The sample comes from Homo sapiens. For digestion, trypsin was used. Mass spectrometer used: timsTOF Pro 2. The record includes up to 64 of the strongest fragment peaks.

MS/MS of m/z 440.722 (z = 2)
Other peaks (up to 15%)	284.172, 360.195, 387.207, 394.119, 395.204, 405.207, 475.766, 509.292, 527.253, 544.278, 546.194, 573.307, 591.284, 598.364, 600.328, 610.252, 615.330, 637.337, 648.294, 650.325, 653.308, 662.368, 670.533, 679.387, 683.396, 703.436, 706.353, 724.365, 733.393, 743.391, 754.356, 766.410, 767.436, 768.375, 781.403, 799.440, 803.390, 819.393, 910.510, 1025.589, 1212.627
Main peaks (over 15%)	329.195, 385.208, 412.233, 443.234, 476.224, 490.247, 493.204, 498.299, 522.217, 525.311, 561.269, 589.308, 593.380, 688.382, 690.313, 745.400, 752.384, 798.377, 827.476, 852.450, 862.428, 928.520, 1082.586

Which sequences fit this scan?
QYLM(+15.99)GPR
Estimated confidence: good
Competing matches: none

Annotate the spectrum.
y3 329.195; b3-H2O 387.207; b3 405.207; y4 476.224; y5-CH4SO 525.311; y5 589.308; y6 752.384

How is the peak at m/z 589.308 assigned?
The peak at m/z 589.308 is y5: the last 5 residues (LMGPR), charge 1+.

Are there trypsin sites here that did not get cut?
There are none.

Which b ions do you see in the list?
b3.